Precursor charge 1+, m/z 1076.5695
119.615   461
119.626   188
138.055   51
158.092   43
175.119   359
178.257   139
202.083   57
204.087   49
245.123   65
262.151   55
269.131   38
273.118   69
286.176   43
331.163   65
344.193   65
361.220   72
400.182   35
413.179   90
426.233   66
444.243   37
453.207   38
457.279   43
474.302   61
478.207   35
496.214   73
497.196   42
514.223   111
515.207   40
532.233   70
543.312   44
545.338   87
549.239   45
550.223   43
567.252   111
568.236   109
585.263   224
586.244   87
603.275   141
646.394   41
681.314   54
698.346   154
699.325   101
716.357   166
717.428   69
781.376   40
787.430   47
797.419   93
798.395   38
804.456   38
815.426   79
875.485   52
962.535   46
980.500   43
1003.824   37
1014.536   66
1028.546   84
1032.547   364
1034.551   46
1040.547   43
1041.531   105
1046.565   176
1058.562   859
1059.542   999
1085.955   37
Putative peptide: NSASATALVSR [very strong]
Modifications: none; Theoretical neutral mass: 1075.5622 Da; Precursor mass error: +0.0 ppm; Cleavages seen: 10 of 10; From protein: Transcriptional repressor p66-alpha (GATAD2A, Q86YP4); Position in protein: 553-563; Taxon: Homo sapiens; Measured neutral mass: 1075.562 Da; Stretches of unproven order: none
Ion assignments: [(175.119, "y1"), (202.083, "b2"), (245.123, "a3"), (262.151, "y2"), (273.118, "b3"), (286.176, "internal TAL"), (331.163, "internal ASAT"), (361.220, "y3"), (413.179, "b5-H2O"), (474.302, "y4"), (514.223, "b6-H2O"), (515.207, "b6-NH3"), (532.233, "b6"), (545.338, "y5"), (585.263, "b7-H2O"), (586.244, "b7-NH3"), (603.275, "b7"), (646.394, "y6"), (698.346, "b8-H2O"), (699.325, "b8-NH3"), (716.357, "b8"), (717.428, "y7"), (787.430, "y8-NH3"), (797.419, "b9-H2O"), (798.395, "b9-NH3"), (804.456, "y8"), (815.426, "b9"), (875.485, "y9"), (962.535, "y10"), (1058.562, "precursor-H2O"), (1059.542, "precursor-NH3")]

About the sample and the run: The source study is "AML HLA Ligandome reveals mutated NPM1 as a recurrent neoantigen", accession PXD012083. This sample is of Homo sapiens origin. Experimental condition: clinical group: acute myeloid leukemia; extract: HLA-bound peptides (immunoprecipitation). There was no protease digestion in this experiment. Fragmentation was carried out by HCD.